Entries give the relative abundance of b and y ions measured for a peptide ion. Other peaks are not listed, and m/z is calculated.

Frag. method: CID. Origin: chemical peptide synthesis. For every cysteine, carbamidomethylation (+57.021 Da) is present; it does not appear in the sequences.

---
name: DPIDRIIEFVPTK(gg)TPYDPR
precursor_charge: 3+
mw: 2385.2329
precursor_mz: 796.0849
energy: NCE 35
peak_list:
  272.172: 100  # y2
  326.171: 1  # b3
  355.695: 2  # b6++
  387.199: 1  # y3
  441.198: 7  # b4
  476.759: 2  # b8++
  495.754: 2  # y7++
  546.278: 1  # y8++
  550.262: 15  # y4
  594.804: 32  # y9++
  597.299: 2  # b5
  599.827: 11  # b10++
  644.338: 7  # y10++
  647.315: 21  # y5
  648.353: 6  # b11++
  698.877: 3  # b12++
  710.383: 7  # b6
  717.872: 4  # y11++
  748.362: 16  # y6
  782.394: 5  # y12++
  819.946: 4  # b13++
  823.467: 10  # b7
  838.936: 2  # y13++
  870.470: 10  # b14++
  895.478: 2  # y14++
  918.996: 30  # b15++
  952.510: 16  # b8
  973.528: 3  # y15++
  990.500: 4  # y7
  1000.528: 15  # b16++
  1031.042: 2  # y16++
  1058.042: 2  # b17++
  1087.584: 2  # y17++
  1091.548: 3  # y8
  1099.578: 24  # b9
  1106.568: 2  # b18++
  1188.601: 38  # y9
  1198.647: 98  # b10
  1396.747: 2  # b12
  1638.885: 2  # b13

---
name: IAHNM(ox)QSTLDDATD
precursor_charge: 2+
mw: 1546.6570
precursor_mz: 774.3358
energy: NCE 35
peak_list:
  235.092: 4  # y2
  306.130: 3  # y3
  322.187: 3  # b3
  421.157: 3  # y4
  506.748: 1  # b9++
  536.183: 12  # y5
  583.266: 10  # b5
  621.775: 19  # b11++
  649.268: 16  # y6
  657.293: 67  # b12++
  682.275: 6  # y12++
  707.817: 100  # b13++
  711.324: 19  # b6
  750.315: 12  # y7
  798.356: 13  # b7
  837.347: 9  # y8
  899.404: 16  # b8
  965.406: 9  # y9
  1012.488: 38  # b9
  1127.515: 33  # b10
  1226.484: 4  # y11
  1242.542: 17  # b11
  1313.579: 36  # b12

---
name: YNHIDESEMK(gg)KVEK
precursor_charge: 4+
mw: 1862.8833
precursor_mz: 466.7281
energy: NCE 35
peak_list:
  147.113: 3  # y1
  252.163: 4  # y4++
  264.632: 2  # b4++
  276.155: 2  # y2
  278.114: 2  # b2
  322.145: 11  # b5++
  335.851: 1  # y7+++
  364.862: 13  # y8+++
  373.232: 6  # y5++
  375.224: 4  # y3
  386.667: 7  # b6++
  407.876: 5  # y9+++
  415.172: 13  # b3
  430.183: 4  # b7++
  438.752: 30  # y6++
  446.219: 6  # y10+++
  454.531: 8  # b10+++
  483.913: 5  # y11+++
  494.704: 10  # b8++
  497.230: 1  # b11+++
  503.319: 19  # y4
  528.257: 3  # b4
  529.600: 32  # y12+++
  530.252: 9  # b12+++
  546.790: 33  # y8++
  560.224: 2  # b9++
  567.614: 100  # y13+++
  573.267: 6  # b13+++
  611.311: 29  # y9++
  643.283: 13  # b5
  668.824: 31  # y10++
  681.293: 2  # b10++
  725.366: 3  # y11++
  745.457: 2  # y5
  772.326: 4  # b6
  794.875: 1  # b12++
  859.358: 1  # b7

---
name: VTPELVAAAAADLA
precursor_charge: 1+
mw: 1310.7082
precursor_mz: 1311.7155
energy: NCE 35
peak_list:
  710.408: 2  # b7
  781.445: 6  # b8
  852.483: 12  # b9
  923.520: 20  # b10
  994.557: 25  # b11
  1109.584: 33  # b12
  1111.599: 5  # y12
  1222.668: 100  # b13

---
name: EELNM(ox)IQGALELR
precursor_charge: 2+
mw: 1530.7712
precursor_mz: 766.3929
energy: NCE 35
peak_list:
  259.092: 2  # b2
  288.203: 21  # y2
  372.177: 3  # b3
  417.246: 39  # y3
  486.219: 4  # b4
  523.787: 4  # y9++
  530.330: 45  # y4
  580.808: 22  # y10++
  601.367: 12  # y5
  633.255: 8  # b5
  637.350: 47  # y11++
  658.388: 100  # y6
  701.872: 9  # y12++
  746.339: 20  # b6
  786.447: 92  # y7
  874.398: 14  # b7
  899.531: 39  # y8
  931.419: 4  # b8
  1002.456: 12  # b9
  1046.566: 16  # y9
  1115.540: 13  # b10
  1160.609: 21  # y10
  1244.583: 12  # b11
  1273.693: 4  # y11
  1357.667: 9  # b12

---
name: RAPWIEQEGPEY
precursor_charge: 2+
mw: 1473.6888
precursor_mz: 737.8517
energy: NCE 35
peak_list:
  228.146: 9  # b2
  377.206: 1  # b6++
  408.177: 29  # y3
  465.198: 34  # y4
  511.278: 26  # b4
  534.267: 9  # b9++
  582.793: 8  # b10++
  594.241: 20  # y5
  624.362: 94  # b5
  647.315: 100  # b11++
  722.299: 26  # y6
  753.404: 49  # b6
  851.342: 45  # y7
  881.463: 49  # b7
  964.426: 21  # y8
  1010.505: 87  # b8
  1067.527: 73  # b9
  1150.505: 2  # y9
  1164.580: 1  # b10
  1247.558: 32  # y10
  1293.622: 4  # b11